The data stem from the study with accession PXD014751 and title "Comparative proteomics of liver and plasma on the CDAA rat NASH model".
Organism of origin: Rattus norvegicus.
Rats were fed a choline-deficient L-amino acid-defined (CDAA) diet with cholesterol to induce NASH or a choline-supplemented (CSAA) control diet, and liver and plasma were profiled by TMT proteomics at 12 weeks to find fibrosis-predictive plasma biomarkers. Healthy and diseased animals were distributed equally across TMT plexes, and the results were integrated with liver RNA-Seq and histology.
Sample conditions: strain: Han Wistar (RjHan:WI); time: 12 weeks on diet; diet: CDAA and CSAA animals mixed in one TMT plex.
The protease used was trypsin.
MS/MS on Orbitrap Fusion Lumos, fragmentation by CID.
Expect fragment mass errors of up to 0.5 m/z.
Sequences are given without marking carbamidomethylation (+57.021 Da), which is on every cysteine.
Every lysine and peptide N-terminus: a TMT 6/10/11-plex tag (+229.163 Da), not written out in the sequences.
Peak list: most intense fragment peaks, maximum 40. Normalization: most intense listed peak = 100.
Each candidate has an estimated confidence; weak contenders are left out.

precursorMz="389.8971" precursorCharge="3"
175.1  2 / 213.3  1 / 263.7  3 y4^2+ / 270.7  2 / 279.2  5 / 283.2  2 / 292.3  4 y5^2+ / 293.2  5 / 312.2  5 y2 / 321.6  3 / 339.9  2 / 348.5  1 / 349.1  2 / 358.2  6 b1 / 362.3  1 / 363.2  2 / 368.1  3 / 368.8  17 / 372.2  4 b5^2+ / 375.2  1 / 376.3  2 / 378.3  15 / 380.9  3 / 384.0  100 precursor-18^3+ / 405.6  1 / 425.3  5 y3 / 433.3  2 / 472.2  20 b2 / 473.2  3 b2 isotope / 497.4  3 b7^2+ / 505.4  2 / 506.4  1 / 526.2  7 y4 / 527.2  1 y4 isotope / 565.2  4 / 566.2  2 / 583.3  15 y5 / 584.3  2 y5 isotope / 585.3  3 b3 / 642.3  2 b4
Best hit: QNLGTLHR
Chance of being right: 99%
Modified residues: only the fixed ones | Molecular formula: C47[13C]4H87N16[15N]O14 | Calculated monoisotopic mass: 1166.6723 Da | Precursor error: -2.4 ppm | Backbone bonds with an ion: 7 of 7 | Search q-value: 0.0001 | Protein's organism: Rattus norvegicus